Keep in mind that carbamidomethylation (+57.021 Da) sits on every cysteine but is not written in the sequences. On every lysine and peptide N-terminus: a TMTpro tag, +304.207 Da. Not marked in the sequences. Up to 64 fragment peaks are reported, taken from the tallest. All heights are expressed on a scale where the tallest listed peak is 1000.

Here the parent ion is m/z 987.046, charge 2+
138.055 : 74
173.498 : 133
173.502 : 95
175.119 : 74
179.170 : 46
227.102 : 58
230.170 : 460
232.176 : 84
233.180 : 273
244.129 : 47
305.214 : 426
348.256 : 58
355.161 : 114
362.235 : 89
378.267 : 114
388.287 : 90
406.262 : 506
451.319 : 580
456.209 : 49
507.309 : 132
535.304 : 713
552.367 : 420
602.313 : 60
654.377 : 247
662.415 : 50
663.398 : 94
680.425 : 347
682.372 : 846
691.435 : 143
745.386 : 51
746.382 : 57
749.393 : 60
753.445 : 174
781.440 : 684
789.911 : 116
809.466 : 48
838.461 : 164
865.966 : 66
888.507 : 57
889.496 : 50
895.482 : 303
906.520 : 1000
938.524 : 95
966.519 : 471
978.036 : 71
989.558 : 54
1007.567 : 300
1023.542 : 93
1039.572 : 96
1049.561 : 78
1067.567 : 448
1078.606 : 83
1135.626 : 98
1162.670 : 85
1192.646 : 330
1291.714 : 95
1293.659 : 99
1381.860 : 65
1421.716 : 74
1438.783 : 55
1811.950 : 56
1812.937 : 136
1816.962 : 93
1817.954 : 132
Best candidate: TEFVGGATPEQTK
Conf.: 99%
Alternatives: nothing close
Modified residues: only the fixed ones; Explained intensity: 78%; Source protein: Autophagy related 2B (Atg2b, F1MAF8); Location: 790-802; Species: Rattus norvegicus; Residues the ladder does not order: none
Annotated peaks:
- y1, 451.319
- y2, 552.367
- y3, 680.425
- y4, 809.466
- y5, 906.520
- y6, 1007.567
- y7, 1078.606
- y8, 1135.626
- y9, 1192.646
- y10, 1291.714
- y11, 1438.783
- b1, 406.262
- b2, 535.304
- b3, 682.372
- b4, 781.440
- b5, 838.461
- b6, 895.482
- b7, 966.519
- b8, 1067.567
- b10, 1293.659
- b11, 1421.716
- y3-H2O, 662.415
- y3-NH3, 663.398
- y5-H2O, 888.507
- y5-NH3, 889.496
- y6-H2O, 989.558
- b8-H2O, 1049.561
- a1, 378.267
- a2, 507.309
- a3, 654.377
- a4, 753.445
- a7, 938.524
- a8, 1039.572
- precursor-H2O++, 978.036
- internal PE, 227.102
- internal PEQ, 355.161
- internal TPEQ, 456.209
- tag ion, 305.214

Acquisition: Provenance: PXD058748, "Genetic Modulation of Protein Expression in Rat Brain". The sample comes from Rattus norvegicus. The protease here was trypsin. The peptide ions were fragmented by HCD; the mass spectrometer was Orbitrap Fusion.